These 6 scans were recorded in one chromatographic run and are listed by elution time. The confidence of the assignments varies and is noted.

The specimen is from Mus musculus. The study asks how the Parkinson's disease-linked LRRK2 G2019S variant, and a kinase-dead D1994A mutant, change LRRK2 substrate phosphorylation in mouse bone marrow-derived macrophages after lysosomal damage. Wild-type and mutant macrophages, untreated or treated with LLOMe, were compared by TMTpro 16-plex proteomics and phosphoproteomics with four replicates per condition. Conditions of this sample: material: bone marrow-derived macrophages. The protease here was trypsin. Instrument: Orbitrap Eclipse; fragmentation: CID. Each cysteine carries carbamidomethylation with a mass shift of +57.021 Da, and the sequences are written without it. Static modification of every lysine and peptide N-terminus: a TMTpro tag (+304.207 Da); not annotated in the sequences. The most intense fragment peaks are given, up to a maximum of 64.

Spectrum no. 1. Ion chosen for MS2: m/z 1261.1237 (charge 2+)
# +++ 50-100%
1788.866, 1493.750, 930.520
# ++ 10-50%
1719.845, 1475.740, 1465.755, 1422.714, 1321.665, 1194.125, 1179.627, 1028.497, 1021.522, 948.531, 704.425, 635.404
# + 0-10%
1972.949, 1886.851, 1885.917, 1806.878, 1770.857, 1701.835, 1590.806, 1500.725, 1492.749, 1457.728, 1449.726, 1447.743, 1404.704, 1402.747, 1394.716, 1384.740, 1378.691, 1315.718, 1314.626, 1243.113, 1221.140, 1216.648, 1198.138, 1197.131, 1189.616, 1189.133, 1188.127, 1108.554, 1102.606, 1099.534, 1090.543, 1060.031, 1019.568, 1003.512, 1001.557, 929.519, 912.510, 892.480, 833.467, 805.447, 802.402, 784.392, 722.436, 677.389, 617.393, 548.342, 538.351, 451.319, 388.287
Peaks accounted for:
451.319 → y1
538.351 → y2
635.404 → y3
802.402 → y4
1028.497 → y6
1099.534 → y7
1314.626 → y9
1500.725 → y11
548.342 → b2
677.389 → b3
805.447 → b4
892.480 → b5
1021.522 → b6
1108.554 → b7
1321.665 → b9
1422.714 → b10
1493.750 → b11
1590.806 → b12
1719.845 → b13
1886.851 → b14
617.393 → y3-H2O
704.425 → y4-H3PO4
784.392 → y4-H2O
833.467 → y5-H3PO4
930.520 → y6-H3PO4
1001.557 → y7-H3PO4
1102.606 → y8-H3PO4
1216.648 → y9-H3PO4
1315.718 → y10-H3PO4
1402.747 → y11-H3PO4
1003.512 → b6-H2O
1090.543 → b7-H2O
1189.616 → b8-H2O
1404.704 → b10-H2O
1475.740 → b11-H2O
1701.835 → b13-H2O
1788.866 → b14-H3PO4
1885.917 → b15-H3PO4
1972.949 → b16-H3PO4
1394.716 → a10
1465.755 → a11
Suggested sequence: SREQSESVNTAPES[+79.9663]PSK
Estimated confidence: confident
Lower-ranked matches: -
Modified residues: phosphorylation on S14 | Formula: C89[13C]14H172N25[15N]4O41P | Monoisotopic mass: 2520.2354 Da | Mass error: -1.0 ppm | Matched intensity: 78% | Residues the ladder does not order: S1-R2

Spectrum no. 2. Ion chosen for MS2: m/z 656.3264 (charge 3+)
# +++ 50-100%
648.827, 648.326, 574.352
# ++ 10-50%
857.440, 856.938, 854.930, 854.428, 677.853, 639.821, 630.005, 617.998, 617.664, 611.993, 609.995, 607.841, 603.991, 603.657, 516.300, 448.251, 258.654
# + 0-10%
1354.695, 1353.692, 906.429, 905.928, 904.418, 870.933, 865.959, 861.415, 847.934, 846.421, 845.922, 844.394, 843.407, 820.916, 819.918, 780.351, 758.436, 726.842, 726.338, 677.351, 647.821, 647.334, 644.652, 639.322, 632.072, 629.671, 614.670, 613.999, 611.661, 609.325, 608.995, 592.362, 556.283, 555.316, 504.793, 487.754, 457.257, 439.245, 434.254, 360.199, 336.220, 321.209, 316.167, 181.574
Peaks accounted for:
360.199 → y3
516.300 → y4
258.654 → y4(2+)
316.167 → y5(2+)
861.415 → y7
487.754 → y8(2+)
556.283 → y9(2+)
648.326 → y11(2+)
726.338 → b10(2+)
843.407 → y7-H2O
844.394 → y7-NH3
639.322 → y11-H2O(2+)
574.352 → b3-H3PO4
758.436 → b5-H3PO4
448.251 → b6-H3PO4(2+)
504.793 → b7-H3PO4(2+)
555.316 → b8-H3PO4(2+)
1353.692 → b10-H3PO4
677.351 → b10-H3PO4(2+)
639.821 → y11-H2O(2+) 13C
648.827 → y11(2+) 13C
677.853 → b10-H3PO4(2+) 13C
726.842 → b10(2+) 13C
1354.695 → b10-H3PO4 13C
Suggested sequence: SLS[+79.9663]PSHLTEDRQGR
Estimated confidence: tentative
Lower-ranked matches: SLSPS[+79.9663]HLTEDRQGR, doubtful; S[+79.9663]LSPSHLTEDRQGR, doubtful

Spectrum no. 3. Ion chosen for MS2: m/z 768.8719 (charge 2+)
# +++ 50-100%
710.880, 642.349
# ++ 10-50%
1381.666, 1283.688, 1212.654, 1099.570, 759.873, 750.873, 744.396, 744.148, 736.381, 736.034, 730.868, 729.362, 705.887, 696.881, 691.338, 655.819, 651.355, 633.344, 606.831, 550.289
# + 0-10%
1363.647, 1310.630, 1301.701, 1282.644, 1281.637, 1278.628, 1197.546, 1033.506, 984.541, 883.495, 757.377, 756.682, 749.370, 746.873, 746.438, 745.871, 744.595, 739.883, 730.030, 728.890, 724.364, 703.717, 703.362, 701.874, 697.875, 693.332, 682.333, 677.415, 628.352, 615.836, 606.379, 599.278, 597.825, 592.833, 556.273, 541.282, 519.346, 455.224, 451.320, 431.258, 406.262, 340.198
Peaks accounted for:
340.198 → y3
455.224 → y4
556.273 → y5
693.332 → y6
406.262 → b1
519.346 → b2
606.379 → b3
677.415 → b4
1197.546 → b8
599.278 → b8(2+)
1310.630 → b9
655.819 → b9(2+)
1381.666 → b10
691.338 → b10(2+)
1033.506 → y10-H3PO4
746.438 → b5-H3PO4
883.495 → b6-H3PO4
984.541 → b7-H3PO4
1099.570 → b8-H3PO4
550.289 → b8-H3PO4(2+)
1212.654 → b9-H3PO4
606.831 → b9-H3PO4(2+)
1283.688 → b10-H3PO4
1363.647 → b10-H2O
642.349 → b10-H3PO4(2+)
682.333 → b10-H2O(2+)
1282.644 → a9
759.873 → prec-H2O(2+)
Suggested sequence: TLSAS[+79.9663]HTDLAH
Estimated confidence: confident
Lower-ranked matches: -
Modified residues: phosphorylation on S5 | Formula: C56[13C]7H103N16[15N]2O24P | Monoisotopic mass: 1535.7306 Da | Mass error: -0.9 ppm | Matched intensity: 50% | Residues the ladder does not order: none

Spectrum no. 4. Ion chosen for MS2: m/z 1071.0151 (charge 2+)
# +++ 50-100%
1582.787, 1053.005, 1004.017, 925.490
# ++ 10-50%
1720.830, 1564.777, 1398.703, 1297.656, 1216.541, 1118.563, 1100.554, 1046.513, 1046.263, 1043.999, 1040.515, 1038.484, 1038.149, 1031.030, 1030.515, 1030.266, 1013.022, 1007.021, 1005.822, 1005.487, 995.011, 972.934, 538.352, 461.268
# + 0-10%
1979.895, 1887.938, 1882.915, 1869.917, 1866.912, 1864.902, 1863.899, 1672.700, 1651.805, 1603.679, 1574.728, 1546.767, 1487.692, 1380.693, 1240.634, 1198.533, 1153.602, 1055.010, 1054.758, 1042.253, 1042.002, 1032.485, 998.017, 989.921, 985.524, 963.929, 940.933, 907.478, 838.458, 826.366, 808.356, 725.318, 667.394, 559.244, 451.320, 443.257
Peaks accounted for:
451.320 → y1
538.352 → y2
667.394 → y3
838.458 → y5
925.490 → y6
1040.515 → y7
1153.602 → y8
1240.634 → y9
1297.656 → y10
1398.703 → y11
1582.787 → y13
559.244 → b2
1216.541 → b9
1603.679 → b13
907.478 → y6-H2O
1380.693 → y11-H2O
1564.777 → y13-H2O
1651.805 → y14-H3PO4
461.268 → b2-H3PO4
725.318 → b4-H2O
826.366 → b5-H2O
1118.563 → b9-H3PO4
1198.533 → b9-H2O
1672.700 → b14-H2O
Suggested sequence: SS[+79.9663]PSTGSLDSGNESK
Estimated confidence: fairly confident
Lower-ranked matches: S[+79.9663]SPSTGSLDSGNESK, doubtful
Modified residues: phosphorylation on S2 | Formula: C72[13C]14H144N19[15N]4O37P | Monoisotopic mass: 2140.0182 Da | Mass error: -1.2 ppm | Matched intensity: 38% | Residues the ladder does not order: S1-S2, P3-S4, G11-N12

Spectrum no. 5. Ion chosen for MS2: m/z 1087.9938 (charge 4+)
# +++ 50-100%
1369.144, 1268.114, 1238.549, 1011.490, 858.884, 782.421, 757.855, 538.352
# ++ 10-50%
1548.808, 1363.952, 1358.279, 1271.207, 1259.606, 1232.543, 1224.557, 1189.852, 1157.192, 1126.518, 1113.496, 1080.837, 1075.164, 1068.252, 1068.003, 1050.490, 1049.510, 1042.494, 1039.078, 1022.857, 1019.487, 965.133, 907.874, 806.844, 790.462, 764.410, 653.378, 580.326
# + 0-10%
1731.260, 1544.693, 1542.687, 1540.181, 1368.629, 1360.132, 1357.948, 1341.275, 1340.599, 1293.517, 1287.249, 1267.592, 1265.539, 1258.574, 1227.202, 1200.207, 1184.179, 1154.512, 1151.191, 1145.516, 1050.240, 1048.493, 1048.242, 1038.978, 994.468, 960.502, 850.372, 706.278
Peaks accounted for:
538.352 → y2
653.378 → y3
782.421 → y4
1011.490 → y6
1126.518 → y7
1293.517 → y8
806.844 → y10(2+)
907.874 → y12(2+)
580.326 → b3
790.462 → b5
1548.808 → b13
960.502 → b16(2+)
1268.114 → b22(2+)
1369.144 → b24(2+)
965.133 → b25(3+)
1019.487 → b26(3+)
1113.496 → b28(3+)
1189.852 → b30(3+)
1271.207 → b32(3+)
764.410 → y4-H2O
994.468 → y6-NH3
757.855 → y10-H3PO4(2+)
858.884 → y12-H3PO4(2+)
1731.260 → y29-H3PO4(2+)
1259.606 → b22-NH3(2+)
1360.132 → b24-H2O(2+)
Suggested sequence: SSTPLPTVSSSAENTRQNGSNDSDRYS[+79.9663]DNDEDSK
Estimated confidence: fairly confident
Lower-ranked matches: -
Modified residues: phosphorylation on S27 | Formula: C159[13C]14H277N48[15N]4O76P | Monoisotopic mass: 4347.9498 Da | Mass error: -0.8 ppm | Matched intensity: 58% | Residues the ladder does not order: S1-T3, P4-L5, P6-E13, N14-R16, Q17-D22, S23-D24, N29-D30, S33-K34

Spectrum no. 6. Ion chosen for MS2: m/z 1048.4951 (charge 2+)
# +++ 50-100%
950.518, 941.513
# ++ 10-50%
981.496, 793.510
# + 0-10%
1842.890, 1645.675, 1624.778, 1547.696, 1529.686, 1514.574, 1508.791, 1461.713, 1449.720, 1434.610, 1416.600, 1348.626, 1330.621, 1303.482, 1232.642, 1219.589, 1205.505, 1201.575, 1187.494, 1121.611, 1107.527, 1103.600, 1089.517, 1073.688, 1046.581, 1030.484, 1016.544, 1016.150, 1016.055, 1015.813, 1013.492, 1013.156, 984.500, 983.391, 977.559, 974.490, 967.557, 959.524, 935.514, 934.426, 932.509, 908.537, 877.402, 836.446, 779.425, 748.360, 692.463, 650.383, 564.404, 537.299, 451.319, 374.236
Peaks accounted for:
451.319 → y1
564.404 → y2
692.463 → y3
793.510 → y4
908.537 → y5
1219.589 → y8
1348.626 → y9
1461.713 → y10
1624.778 → y11
748.360 → b3
877.402 → b4
934.426 → b5
1303.482 → b8
1645.675 → b11
977.559 → y6-H3PO4
1121.611 → y8-H3PO4
1201.575 → y8-H2O
1330.621 → y9-H2O
537.299 → b2-H3PO4
650.383 → b3-H3PO4
779.425 → b4-H3PO4
836.446 → b5-H3PO4
1205.505 → b8-H3PO4
1434.610 → b10-H3PO4
1514.574 → b10-H2O
1547.696 → b11-H3PO4
Suggested sequence: S[+79.9663]YLEGSS[+79.9663]DTQLK
Estimated confidence: leaning
Lower-ranked matches: S[+79.9663]YLEGS[+79.9663]SDTQLK, doubtful